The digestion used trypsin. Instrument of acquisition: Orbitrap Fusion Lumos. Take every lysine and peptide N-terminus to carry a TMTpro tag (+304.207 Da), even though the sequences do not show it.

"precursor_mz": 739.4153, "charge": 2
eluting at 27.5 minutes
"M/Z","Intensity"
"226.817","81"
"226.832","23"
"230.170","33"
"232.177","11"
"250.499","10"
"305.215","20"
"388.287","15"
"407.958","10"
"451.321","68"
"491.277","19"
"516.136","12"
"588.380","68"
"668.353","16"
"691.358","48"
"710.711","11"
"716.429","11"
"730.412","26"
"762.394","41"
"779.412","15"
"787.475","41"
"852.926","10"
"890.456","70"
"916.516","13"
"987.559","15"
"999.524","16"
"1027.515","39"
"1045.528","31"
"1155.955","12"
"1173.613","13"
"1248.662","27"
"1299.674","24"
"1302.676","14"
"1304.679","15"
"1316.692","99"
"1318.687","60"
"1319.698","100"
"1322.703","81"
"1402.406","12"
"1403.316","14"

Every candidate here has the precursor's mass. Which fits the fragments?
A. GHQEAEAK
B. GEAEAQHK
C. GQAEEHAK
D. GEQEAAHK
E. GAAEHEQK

Option B.

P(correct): 0.99
Peak labels:
451.321 → y1
588.380 → y2
716.429 → y3
787.475 → y4
916.516 → y5
987.559 → y6
491.277 → b2
691.358 → b4
762.394 → b5
890.456 → b6
1027.515 → b7
999.524 → a7
730.412 → precursor-H2O^2
305.215 → whole tag